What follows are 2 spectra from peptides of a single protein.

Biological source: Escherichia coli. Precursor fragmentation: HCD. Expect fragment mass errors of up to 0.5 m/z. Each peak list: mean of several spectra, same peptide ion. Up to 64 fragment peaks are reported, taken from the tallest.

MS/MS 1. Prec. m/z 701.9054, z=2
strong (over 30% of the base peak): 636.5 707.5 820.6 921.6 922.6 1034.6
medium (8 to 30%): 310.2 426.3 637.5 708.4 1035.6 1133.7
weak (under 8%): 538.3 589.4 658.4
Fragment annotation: {"y5": 636.5, "y6": 707.5, "y7": 820.6, "y8": 921.6, "y9": 1034.6, "y10": 1133.7, "y5 M+1": 637.5, "y6 M+1": 708.4, "y8 M+1": 922.6, "y9 M+1": 1035.6}
Putative peptide: GDPVITIAPL(+6)SWK - 99%

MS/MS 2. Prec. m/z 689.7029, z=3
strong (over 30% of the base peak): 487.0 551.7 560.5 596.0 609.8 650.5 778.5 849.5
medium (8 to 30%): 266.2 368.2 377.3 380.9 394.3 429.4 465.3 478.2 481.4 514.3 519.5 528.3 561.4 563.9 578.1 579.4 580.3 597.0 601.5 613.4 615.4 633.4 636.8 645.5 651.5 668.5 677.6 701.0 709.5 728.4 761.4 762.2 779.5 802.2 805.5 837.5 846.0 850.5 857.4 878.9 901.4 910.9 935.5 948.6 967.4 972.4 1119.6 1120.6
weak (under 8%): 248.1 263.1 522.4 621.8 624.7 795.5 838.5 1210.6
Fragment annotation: {"y2": 266.2, "y3": 394.3, "y4": 465.3, "y5": 579.4, "y6": 650.5, "y7": 778.5, "y8": 849.5, "y9": 948.6, "y11": 1210.6, "b6": 728.4, "b7": 857.4, "b7^2": 429.4, "b8": 972.4, "b8^2": 487.0, "b9": 1119.6, "b9^2": 560.5, "b10^2": 609.8, "b11^2": 645.5, "b12^2": 709.5, "b14^2": 802.2, "b15^2": 837.5, "b16^2": 901.4, "y2-18": 248.1, "y3-17": 377.3, "y6-17": 633.4, "y7-17": 761.4, "y6 M+1": 651.5, "y7 M+1": 779.5, "y8 M+1": 850.5, "b9 M+1": 1120.6}
Putative peptide: KIETHL(+6)EDM(ox)VAQANAQL(+6)K - 99%

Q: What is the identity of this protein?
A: Protein YdgA (ydgA, P77804).

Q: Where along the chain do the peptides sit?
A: KIETHLEDMVAQANAQLK (28-45), GDPVITIAPLSWK (352-364).

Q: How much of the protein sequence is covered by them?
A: In residues: 31 of 502, or 6%.